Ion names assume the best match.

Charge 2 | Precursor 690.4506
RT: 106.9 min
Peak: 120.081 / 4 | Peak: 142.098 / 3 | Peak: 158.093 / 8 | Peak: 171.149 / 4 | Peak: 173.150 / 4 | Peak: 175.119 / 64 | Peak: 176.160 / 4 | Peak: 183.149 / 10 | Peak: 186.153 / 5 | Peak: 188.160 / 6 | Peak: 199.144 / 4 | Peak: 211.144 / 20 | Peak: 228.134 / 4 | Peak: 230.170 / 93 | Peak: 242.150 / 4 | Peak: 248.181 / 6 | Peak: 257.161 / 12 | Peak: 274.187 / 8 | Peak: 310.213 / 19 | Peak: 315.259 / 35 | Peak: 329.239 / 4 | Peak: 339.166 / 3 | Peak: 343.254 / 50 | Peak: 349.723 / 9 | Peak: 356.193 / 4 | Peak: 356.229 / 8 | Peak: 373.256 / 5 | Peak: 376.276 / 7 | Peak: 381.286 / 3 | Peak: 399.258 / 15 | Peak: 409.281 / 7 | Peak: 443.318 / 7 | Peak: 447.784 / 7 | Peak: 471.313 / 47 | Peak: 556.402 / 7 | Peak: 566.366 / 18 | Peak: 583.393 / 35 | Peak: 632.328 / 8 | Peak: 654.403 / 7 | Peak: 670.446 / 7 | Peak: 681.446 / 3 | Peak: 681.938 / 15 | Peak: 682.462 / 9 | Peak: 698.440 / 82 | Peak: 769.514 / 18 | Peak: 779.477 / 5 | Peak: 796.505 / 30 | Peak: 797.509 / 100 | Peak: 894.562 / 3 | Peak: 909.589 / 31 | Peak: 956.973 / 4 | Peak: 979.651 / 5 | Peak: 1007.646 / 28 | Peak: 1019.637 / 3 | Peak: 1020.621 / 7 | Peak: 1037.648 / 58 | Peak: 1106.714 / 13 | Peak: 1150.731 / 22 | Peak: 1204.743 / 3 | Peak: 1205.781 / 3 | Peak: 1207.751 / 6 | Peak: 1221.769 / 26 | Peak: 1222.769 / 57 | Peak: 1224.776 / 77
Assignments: 175.119 [y1]; 274.187 [y2]; 373.256 [y3]; 583.393 [y5]; 682.462 [y6]; 796.505 [y7]; 909.589 [y8]; 1037.648 [y9]; 343.254 [b1]; 471.313 [b2]; 698.440 [b4]; 797.509 [b5]; 894.562 [b6]; 1007.646 [b7]; 1106.714 [b8]; 1205.781 [b9]; 158.093 [y1-NH3]; 257.161 [y2-NH3]; 356.229 [y3-NH3]; 566.366 [y5-NH3]; 779.477 [y7-NH3]; 1020.621 [y9-NH3]; 315.259 [a1]; 443.318 [a2]; 556.402 [a3]; 670.446 [a4]; 769.514 [a5]; 979.651 [a7]; 681.446 [p-H2O++]; 681.938 [p-NH3++]; 171.149 [internal VV-CO]; 183.149 [internal PL-CO]; 199.144 [internal VV]; 211.144 [internal PL]; 228.134 [internal LN]; 242.150 [internal QL]; 310.213 [internal VPL]; 356.193 [internal QLN]; 409.281 [internal VPLV]; 230.170 [cleaved tag]
Top hit: (tmt)-LQLNVPLVVR
Certainty: 99%
Modified residues: a TMT 6/10/11-plex tag on the N-terminus
Formula: C61[13C]4H115N16[15N]O15
Theoretical neutral mass: 1378.8863 Da
Precursor error: +0.2 ppm
Intensity explained: 75%
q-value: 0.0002
Measured neutral mass: 1378.887 Da

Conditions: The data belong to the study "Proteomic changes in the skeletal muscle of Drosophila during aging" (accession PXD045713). The sample comes from Drosophila melanogaster. Sample conditions: run type: fraction series; strain: w1118; material: thorax (skeletal muscle), male; mixed conditions: age 1 week and 8 weeks; fraction: 13. Digestion was done with trypsin. For these measurements the instrument was Orbitrap Fusion and fragmentation was done by HCD.